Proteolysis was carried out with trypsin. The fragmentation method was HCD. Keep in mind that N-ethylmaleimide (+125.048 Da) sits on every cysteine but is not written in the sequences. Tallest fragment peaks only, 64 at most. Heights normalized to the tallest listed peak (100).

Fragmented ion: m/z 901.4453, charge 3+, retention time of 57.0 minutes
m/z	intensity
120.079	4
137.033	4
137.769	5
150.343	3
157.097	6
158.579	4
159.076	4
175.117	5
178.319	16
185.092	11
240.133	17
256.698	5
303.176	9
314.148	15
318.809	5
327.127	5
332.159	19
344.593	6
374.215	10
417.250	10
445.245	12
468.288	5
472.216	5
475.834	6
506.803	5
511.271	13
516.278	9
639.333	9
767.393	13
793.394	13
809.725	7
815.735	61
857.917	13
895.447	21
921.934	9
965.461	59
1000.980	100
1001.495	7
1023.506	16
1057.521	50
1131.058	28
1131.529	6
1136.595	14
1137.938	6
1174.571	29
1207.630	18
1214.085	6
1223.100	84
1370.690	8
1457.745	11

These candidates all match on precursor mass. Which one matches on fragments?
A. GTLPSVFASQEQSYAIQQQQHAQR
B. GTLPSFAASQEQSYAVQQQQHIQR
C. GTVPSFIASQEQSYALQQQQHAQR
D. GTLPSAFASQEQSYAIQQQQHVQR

C, namely GTVPSFIASQEQSYALQQQQHAQR.

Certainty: 0.99
Assignments:
120.079	imm F
157.097	int PS-CO
159.076	b2+
175.117	y1+
185.092	int PS
240.133	b3-H2O+
303.176	y2+
314.148	int PSF-H2O
332.159	int PSF
374.215	y3+
445.245	int PSFI
511.271	y4+
516.278	int PSFIA
639.333	y5+
767.393	y6+
793.394	y13++
815.735	y21+++
857.917	y14++
895.447	y7+
921.934	y15++
965.461	y16++
1000.980	y17++
1023.506	y8+
1057.521	y18++
1131.058	y19++
1136.595	y9+
1174.571	y20++
1207.630	y10+
1214.085	y21-H2O++
1223.100	y21++
1370.690	y11+